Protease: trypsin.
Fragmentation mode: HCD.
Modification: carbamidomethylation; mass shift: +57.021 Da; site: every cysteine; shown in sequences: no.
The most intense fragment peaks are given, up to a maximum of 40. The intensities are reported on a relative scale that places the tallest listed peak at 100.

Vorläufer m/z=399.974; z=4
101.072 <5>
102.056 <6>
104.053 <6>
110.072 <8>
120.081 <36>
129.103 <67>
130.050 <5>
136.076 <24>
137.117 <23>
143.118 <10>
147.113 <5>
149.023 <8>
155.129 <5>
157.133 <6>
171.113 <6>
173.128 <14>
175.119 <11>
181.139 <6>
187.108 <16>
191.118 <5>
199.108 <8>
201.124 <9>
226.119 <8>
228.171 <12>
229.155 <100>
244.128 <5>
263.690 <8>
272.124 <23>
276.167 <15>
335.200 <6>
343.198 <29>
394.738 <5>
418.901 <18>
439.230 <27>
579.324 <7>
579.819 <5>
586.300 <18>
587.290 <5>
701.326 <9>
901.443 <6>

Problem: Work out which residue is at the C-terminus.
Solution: That is arginine (R).

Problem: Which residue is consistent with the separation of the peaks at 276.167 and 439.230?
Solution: Gap: 163.063 | Match: tyrosine (Y) | Residue mass: 163.063

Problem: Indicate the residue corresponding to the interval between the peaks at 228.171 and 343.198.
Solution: The gap equals 115.027 and corresponds to aspartate (D), which has a residue mass of 115.027.

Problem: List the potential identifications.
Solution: VKDPKKSLDFYTR
Confidence: 99%

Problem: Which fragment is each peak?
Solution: y1 at 175.119; y2 at 276.167; y3 at 439.230; y4 at 586.300; y5 at 701.326; y7 at 901.443; y9^2+ at 579.324; y10^3+ at 418.901; b2 at 228.171; b3 at 343.198; imm. F at 120.081; imm. Y at 136.076

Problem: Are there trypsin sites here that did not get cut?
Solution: Yes, 3: after K2, K5 and K6.

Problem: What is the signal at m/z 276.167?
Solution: For m/z 276.167, the assignment is y2: the last 2 residues (TR), charge 1+.

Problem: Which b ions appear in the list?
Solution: b2 and b3.

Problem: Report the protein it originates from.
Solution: Lactoylglutathione lyase (GLO1, Q04760), residues 39 to 51.